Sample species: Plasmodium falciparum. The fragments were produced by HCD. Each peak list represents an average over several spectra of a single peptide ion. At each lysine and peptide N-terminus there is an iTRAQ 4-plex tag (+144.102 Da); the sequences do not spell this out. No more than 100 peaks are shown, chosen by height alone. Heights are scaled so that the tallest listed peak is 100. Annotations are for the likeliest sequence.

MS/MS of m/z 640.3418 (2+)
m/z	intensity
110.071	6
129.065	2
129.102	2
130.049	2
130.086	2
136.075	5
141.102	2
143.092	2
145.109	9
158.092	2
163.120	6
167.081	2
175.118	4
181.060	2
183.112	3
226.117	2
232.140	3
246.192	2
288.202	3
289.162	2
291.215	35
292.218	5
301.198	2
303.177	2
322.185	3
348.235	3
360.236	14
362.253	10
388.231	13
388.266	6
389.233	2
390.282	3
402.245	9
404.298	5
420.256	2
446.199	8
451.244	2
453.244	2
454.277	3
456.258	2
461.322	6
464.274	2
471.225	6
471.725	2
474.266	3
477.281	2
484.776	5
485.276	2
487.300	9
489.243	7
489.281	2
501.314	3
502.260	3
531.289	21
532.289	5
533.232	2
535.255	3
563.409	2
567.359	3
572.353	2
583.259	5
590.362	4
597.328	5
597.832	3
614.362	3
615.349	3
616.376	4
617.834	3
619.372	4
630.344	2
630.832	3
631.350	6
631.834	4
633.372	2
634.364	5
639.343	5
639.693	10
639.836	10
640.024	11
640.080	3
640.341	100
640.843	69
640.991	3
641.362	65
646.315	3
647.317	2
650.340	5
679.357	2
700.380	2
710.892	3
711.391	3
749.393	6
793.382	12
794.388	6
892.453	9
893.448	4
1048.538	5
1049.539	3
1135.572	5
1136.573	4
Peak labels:
145.109: cleaved tag
158.092: y1-NH3
175.118: y1
232.140: b1
288.202: y2
289.162: b2
360.236: a3
388.231: b3
389.233: b3 13C
402.245: y3
487.300: b4
531.289: y4
532.289: y4 13C
631.834: prec-NH3(2+)
634.364: b5
640.341: prec(2+)
640.843: prec(2+) 13C
646.315: y5
647.317: y5 13C
749.393: b6
793.382: y6
794.388: y6 13C
892.453: y7
893.448: y7 13C
1048.538: y9
1049.539: y9 13C
Putative peptide: SGVVFDENIR
P(correct): 99%
Other contenders: nothing close
Mods: only the fixed ones; Chemical formula: C53[13C]3H90N15[15N]O18; Calculated mass: 1278.6690 Da; Explained intensity: 47%; Bond coverage: 9 of 9; Residues the ladder does not order: none